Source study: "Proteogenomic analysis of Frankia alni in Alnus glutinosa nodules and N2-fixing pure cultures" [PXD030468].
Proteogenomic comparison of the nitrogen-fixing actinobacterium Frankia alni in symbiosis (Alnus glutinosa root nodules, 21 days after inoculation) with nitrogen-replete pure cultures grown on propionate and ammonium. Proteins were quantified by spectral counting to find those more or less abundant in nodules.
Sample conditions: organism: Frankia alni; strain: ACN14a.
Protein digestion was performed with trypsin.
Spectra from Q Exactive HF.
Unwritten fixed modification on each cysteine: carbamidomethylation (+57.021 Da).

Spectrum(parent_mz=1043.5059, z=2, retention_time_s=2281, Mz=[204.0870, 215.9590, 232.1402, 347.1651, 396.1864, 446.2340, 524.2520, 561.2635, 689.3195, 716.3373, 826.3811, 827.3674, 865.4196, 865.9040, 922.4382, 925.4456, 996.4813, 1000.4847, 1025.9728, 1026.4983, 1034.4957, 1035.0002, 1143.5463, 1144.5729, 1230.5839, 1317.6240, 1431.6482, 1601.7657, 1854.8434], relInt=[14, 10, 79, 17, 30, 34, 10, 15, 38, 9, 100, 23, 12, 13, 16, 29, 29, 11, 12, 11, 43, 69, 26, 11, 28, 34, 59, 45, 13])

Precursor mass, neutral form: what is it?
By the relation M = (m/z − 1.00728) × 2, M is 2084.997 Da.

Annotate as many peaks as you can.
232.14	y2
347.17	y3
446.23	y4
561.26	y5
689.32	y6
826.38	y7
925.45	y8
996.48	y9
1143.55	y10
1230.58	y11
1317.62	y12
1431.65	y13
716.34	y13++
1601.77	y15
865.42	y17++
922.44	y18++
1854.84	b18
396.19	b4-H2O
524.25	b6-H2O
1034.50	precursor-H2O++
1035.00	precursor-NH3++

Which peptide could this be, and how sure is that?
EINGAGINSSFAVHQDVDGR (99%)